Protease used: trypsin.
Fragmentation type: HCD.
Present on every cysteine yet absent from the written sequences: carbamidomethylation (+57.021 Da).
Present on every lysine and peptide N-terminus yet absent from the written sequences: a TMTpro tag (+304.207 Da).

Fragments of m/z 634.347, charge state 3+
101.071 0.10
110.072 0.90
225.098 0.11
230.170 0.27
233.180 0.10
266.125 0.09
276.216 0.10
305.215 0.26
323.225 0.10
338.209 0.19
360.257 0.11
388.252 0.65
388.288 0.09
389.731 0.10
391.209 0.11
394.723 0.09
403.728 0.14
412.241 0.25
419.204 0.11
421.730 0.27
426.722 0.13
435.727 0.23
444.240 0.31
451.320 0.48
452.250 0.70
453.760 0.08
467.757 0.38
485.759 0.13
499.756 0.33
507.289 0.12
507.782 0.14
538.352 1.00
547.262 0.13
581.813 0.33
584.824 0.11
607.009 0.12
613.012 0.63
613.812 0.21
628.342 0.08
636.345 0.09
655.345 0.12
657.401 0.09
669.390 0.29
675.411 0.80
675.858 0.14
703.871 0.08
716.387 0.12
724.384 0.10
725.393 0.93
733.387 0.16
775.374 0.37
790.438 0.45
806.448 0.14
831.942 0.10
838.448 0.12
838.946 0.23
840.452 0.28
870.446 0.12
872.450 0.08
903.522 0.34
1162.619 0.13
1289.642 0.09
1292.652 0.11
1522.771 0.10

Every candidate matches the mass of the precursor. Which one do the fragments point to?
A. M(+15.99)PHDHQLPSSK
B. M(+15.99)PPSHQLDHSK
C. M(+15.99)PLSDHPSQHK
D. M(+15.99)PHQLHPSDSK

Option B.

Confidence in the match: 0.99
Interpreted peaks: Imm-Q = 101.071, Imm-H = 110.072, int SH = 225.098, int HQ = 266.125, whole tag = 305.215, y3++ = 338.209, int PPSH = 419.204, b5-H2O++ = 426.722, b5++ = 435.727, y1 = 451.320, b1 = 452.250, b6++ = 499.756, y6-H2O++ = 507.289, y6-NH3++ = 507.782, y2 = 538.352, int PPSHQ = 547.262, y7++ = 584.824, precursor-CH4SO+++ = 613.012, b8++ = 613.812, y8++ = 628.342, y3-H2O = 657.401, b4-CH4SO = 669.390, y3 = 675.411, y10-H2O++ = 716.387, y10++ = 725.393, b4 = 733.387, y4 = 790.438, b5-CH4SO = 806.448, b5 = 870.446, y5 = 903.522, b8-CH4SO = 1162.619